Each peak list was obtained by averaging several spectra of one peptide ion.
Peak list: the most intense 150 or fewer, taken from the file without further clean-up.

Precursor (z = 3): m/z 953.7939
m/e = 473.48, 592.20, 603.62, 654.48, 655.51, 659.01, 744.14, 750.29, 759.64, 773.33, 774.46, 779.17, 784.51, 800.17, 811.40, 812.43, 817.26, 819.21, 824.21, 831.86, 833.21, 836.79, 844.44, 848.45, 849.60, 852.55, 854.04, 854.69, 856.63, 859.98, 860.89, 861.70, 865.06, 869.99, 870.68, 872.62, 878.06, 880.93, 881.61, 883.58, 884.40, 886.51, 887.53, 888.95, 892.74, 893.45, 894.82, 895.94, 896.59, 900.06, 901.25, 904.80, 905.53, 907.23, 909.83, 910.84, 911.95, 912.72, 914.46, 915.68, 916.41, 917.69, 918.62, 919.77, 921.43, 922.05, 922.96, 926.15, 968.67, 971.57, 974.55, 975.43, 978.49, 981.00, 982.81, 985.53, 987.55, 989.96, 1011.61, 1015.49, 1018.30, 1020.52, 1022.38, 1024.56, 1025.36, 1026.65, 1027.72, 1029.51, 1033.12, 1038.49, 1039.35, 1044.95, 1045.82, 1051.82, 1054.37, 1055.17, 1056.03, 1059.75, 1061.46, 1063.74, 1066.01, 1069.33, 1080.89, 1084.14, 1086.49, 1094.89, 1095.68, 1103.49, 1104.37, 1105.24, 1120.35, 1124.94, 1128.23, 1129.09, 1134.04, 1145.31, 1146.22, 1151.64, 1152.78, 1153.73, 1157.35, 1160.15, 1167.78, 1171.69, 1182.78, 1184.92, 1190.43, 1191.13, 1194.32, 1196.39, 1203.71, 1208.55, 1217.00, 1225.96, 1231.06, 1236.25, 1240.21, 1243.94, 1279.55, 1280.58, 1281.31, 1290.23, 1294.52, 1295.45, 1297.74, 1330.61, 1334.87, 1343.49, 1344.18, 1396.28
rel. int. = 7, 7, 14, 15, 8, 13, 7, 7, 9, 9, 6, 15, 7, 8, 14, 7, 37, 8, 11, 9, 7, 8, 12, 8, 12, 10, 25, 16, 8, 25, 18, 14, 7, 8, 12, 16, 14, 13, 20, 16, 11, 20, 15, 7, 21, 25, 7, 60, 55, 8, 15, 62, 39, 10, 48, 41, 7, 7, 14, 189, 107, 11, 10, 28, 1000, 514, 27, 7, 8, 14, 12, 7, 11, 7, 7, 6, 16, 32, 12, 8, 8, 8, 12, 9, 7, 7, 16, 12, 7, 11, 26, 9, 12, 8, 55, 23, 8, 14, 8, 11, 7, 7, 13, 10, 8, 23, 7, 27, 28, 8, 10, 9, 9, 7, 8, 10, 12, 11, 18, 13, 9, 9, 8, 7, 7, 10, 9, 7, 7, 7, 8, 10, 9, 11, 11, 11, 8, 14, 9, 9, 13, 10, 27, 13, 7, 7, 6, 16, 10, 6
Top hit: LAENQVEKEFQEVNERFS[+79.9663]EVAKR
Probability: 99%
Modified residues: phosphorylation on S18; Molecular formula: C120H192N35O44P; Monoisotopic mass: 2858.3600 Da; Explained intensity: 32%; Bond coverage: 3 of 22
Peak identities:
| m/z | ion |
|---|---|
| 916.41 | y(7) |
| 909.83 | y(14)++ |
| 892.74 | y(21)+++ |
| 1294.52 | b(22)-H3PO4++ |
| 921.43 | p-H3PO4+++ |

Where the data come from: Origin (species): Plasmodium falciparum. The technique used to fragment the peptides was CID. Fragment tolerance: 0.5 m/z.